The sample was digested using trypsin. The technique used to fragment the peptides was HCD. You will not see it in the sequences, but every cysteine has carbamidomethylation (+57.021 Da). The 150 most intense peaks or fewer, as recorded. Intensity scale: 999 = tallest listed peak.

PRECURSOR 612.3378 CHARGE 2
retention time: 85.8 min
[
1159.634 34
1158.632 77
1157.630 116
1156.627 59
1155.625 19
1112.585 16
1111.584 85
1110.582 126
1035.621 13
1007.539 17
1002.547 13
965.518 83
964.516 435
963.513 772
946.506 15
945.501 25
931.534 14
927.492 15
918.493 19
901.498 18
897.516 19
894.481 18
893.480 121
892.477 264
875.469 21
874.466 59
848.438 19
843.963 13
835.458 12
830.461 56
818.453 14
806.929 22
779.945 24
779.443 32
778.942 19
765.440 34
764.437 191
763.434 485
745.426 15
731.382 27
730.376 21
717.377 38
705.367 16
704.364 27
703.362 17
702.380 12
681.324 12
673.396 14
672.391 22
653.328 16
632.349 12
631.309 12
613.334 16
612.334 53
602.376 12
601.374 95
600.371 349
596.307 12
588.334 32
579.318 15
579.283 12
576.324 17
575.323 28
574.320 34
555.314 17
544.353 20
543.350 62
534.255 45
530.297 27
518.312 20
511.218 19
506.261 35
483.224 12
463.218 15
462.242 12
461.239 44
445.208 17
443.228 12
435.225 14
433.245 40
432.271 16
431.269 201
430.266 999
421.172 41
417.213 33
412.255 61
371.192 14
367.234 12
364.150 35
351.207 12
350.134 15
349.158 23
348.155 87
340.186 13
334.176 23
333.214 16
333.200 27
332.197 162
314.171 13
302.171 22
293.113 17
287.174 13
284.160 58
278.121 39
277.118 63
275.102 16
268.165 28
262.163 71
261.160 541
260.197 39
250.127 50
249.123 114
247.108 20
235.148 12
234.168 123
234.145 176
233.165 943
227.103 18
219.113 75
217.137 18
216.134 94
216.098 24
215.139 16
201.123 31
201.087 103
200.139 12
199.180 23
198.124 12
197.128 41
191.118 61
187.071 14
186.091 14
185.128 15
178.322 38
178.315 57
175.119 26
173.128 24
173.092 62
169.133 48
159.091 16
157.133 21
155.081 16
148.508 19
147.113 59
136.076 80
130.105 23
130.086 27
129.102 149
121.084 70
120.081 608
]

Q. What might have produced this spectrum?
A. LFAEYGLPVSK
Confidence: 99%

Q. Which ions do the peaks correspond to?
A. 430.266 y(4); 233.165 a(2); 963.513 y(9); 120.081 Imm-F; 261.160 b(2); 763.434 y(7); 964.516 y(9) iso1; 600.371 y(6); 892.477 y(8); 431.269 y(4) iso1; 764.437 y(7) iso1; 234.145 y(2); 332.197 b(3); 129.102 y(1)-H2O; 1110.582 y(10); 234.168 a(2) iso1; 893.480 y(8) iso1; 201.087 int AE; 601.374 y(6) iso1; 216.134 y(2)-H2O; 348.155 int FAE; 1111.584 y(10) iso1; 965.518 y(9) iso2; 136.076 Imm-Y; 219.113 int FA; 262.163 b(2) iso1; 121.084 Imm-F iso1; 173.092 int AE-CO; 543.350 y(5); 412.255 y(4)-H2O; 191.118 int FA-CO; 874.466 y(8)-H2O; 147.113 y(1); 284.160 int PVS; 612.334 p 2+; 169.133 int PV-CO; 461.239 b(4); 197.128 int PV; 421.172 int AEYG; 433.245 a(4); 364.150 int AEY; 765.440 y(7) iso2; 268.165 int GLP; 333.200 b(3) iso1; 130.086 y(1)-NH3; 945.501 y(9)-H2O; 334.176 int YGL; 349.158 int FAE iso1; 130.105 y(1)-H2O iso1; 875.469 y(8)-H2O iso1; 544.353 y(5) iso1; 511.218 int FAEY; 217.137 y(2)-H2O iso1; 894.481 y(8) iso2; 293.113 int EY; 432.271 y(4) iso2; 275.102 int EY-H2O; 1112.585 y(10) iso2; 653.328 a(6); 333.214 y(3); 463.218 int EYGL; 350.134 int EYG; 745.426 y(7)-H2O; 946.506 y(9)-H2O iso1; 367.234 int GLPV; 443.228 b(4)-H2O; 681.324 b(6); 602.376 y(6) iso2; 462.242 b(4) iso1; 235.148 y(2) iso1

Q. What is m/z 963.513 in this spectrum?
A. The signal at m/z 963.513 is annotated y(9): the last 9 residues (AEYGLPVSK), charge 1+.

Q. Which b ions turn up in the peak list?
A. b2, b3, b4 and b6.